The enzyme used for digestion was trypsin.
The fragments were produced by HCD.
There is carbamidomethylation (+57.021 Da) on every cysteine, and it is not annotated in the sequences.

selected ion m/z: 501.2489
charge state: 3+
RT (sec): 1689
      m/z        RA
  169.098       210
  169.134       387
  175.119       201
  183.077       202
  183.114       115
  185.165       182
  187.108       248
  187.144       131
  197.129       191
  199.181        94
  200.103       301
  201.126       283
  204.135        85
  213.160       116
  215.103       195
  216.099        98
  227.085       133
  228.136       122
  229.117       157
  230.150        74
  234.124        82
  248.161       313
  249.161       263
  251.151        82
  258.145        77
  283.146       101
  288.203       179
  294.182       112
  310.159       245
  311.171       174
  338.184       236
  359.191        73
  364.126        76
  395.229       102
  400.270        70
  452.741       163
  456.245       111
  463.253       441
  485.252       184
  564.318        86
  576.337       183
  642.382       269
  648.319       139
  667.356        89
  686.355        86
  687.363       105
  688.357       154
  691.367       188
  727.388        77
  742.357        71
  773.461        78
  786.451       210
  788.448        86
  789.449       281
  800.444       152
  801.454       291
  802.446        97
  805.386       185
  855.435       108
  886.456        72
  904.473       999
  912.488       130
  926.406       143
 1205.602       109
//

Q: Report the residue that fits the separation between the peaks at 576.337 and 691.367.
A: The gap is 115.030, which matches aspartate (D), residue mass 115.027.

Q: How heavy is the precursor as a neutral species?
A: 1500.725 Da, obtained as 3 × (m/z − 1.00728).

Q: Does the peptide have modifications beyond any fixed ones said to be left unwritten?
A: None.

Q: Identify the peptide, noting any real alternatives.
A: SLHFYYDISQTK
Confidence in the match: near certain

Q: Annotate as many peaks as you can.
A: 463.253: y4; 248.161: y2; 201.126: b2; 338.184: b3; 691.367: y6; 485.252: b4; 576.337: y5; 926.406: b7; 648.319: b5; 183.114: b2-H2O; 234.124: b4-H2O++; 230.150: y2-H2O; 359.191: y3-NH3

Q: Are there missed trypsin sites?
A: Missed sites: 0.

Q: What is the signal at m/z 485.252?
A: The peak at m/z 485.252 is b4: the first 4 residues (SLHF), charge 1+.